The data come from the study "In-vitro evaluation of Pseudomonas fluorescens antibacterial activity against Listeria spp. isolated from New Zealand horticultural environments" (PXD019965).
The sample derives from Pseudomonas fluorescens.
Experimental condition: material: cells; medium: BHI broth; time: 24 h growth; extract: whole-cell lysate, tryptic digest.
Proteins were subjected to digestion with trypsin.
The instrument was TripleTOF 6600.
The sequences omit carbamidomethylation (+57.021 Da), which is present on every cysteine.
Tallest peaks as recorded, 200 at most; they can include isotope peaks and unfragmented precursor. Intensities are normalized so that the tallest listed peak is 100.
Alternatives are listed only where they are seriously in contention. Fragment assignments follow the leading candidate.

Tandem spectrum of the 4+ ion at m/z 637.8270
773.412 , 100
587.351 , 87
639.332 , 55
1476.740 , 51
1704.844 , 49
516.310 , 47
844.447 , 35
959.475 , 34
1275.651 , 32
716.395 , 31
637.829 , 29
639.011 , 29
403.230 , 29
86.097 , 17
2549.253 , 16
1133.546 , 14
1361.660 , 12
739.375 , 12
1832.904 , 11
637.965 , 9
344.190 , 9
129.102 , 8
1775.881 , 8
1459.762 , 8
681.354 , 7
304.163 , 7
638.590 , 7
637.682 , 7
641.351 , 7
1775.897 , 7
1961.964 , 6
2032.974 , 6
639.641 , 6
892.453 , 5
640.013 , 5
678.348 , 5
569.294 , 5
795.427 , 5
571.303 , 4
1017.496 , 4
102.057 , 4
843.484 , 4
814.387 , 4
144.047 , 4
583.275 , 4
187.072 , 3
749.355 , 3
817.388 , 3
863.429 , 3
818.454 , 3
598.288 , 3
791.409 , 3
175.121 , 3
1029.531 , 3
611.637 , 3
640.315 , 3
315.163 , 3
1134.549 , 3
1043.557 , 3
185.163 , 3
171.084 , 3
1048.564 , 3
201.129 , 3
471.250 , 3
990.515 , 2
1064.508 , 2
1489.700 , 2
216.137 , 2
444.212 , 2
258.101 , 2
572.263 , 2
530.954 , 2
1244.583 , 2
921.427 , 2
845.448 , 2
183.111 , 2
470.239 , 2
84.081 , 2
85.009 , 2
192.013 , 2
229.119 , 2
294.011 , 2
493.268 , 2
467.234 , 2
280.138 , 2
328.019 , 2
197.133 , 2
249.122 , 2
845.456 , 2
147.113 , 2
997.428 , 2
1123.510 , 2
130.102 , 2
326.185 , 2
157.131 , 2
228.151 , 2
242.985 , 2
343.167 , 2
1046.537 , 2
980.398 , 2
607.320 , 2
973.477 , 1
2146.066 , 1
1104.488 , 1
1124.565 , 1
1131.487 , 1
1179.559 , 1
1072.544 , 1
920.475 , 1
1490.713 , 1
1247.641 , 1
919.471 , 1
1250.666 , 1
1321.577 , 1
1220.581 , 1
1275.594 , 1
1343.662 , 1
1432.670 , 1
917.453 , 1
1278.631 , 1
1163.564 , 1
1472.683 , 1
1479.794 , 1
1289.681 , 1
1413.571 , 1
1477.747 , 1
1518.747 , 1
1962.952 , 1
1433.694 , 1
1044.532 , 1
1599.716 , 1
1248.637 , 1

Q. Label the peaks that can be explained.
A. 773.412 [y7], 587.351 [y5], 1476.740 [b14], 1704.844 [b16], 516.310 [y4], 844.447 [y8], 959.475 [y9], 716.395 [y6], 637.829 [prec(4+)], 403.230 [y3], 86.097 [imm(L/I)], 1832.904 [b18], 344.190 [b3], 1775.881 [b17], 681.354 [b13(2+)], 304.163 [y2], 641.351 [b6], 1961.964 [b19], 2032.974 [b20], 795.427 [b15(2+)], 187.072 [int. DA], 175.121 [y1], 611.637 [b18(3+)], 216.137 [b2], 845.448 [y8 M+1], 84.081 [imm(K-NH3)], 229.119 [int. DI], 845.456 [y8 M+1], 326.185 [b3-H2O], 2146.066 [b21], 1072.544 [y10], 1343.662 [y13], 1477.747 [b14 M+1], 1962.952 [b19 M+1]

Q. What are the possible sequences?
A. SKQPSLSYKDAGVDIDAGEALVER - 99%

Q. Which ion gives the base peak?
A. The ion at m/z 773.412 is y7, corresponding to the last 7 residues (GEALVER), charge 1+.

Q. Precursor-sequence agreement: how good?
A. Since the calculated m/z is 637.8277, the error works out to -1.1 ppm.

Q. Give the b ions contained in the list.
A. b2, b3, b6, b13, b14, b15, b16, b17, b18, b19, b20 and b21.